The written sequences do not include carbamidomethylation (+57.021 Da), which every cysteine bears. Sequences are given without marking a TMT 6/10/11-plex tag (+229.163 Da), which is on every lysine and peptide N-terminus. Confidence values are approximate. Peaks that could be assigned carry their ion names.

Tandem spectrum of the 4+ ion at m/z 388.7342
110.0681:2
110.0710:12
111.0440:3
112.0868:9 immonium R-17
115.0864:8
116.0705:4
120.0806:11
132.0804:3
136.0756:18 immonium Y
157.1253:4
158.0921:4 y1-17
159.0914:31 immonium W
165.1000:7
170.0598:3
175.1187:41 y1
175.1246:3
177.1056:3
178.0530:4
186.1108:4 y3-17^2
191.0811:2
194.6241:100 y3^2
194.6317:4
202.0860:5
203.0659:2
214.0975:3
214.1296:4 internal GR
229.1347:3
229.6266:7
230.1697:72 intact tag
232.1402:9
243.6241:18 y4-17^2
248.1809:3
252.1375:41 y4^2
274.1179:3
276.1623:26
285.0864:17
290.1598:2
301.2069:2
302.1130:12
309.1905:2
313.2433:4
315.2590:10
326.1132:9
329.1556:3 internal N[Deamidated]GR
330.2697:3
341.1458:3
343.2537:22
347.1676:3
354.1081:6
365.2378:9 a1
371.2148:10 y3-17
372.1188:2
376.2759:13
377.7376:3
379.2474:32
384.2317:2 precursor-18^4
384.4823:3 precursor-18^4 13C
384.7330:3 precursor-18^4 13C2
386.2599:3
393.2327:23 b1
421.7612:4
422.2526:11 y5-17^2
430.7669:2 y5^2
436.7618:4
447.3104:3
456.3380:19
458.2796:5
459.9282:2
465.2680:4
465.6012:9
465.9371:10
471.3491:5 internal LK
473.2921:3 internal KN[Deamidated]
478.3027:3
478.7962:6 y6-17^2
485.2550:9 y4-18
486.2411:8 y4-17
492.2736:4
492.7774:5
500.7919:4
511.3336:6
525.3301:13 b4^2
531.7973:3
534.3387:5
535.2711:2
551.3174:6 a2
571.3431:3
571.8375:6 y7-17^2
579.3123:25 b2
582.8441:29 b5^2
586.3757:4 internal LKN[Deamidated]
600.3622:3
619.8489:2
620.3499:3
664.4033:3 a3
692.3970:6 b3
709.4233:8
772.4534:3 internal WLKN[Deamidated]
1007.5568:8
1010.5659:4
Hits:
* YWLKN[Deamidated]GRR (0.99)
PTMs: deamidation on N5; Formula: C66[13C]8H116N18[15N]2O16; Monoisotopic mass: 1550.9087 Da; Error: -0.7 ppm; Cleavages seen: 6 of 7; Residues whose order the peaks leave open: G6-R7

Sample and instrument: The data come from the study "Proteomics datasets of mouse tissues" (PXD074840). Source organism: Mus musculus. Tissue-resolved proteome and N-glycoproteome atlas of adult male and female C57BL/6N mice across many tissues. Each tissue was analysed as a TMT 11-plex set of five males and five females plus a pooled reference. For digestion, trypsin was used. The instrument was Orbitrap Exploris 240, and the fragmentation method was HCD.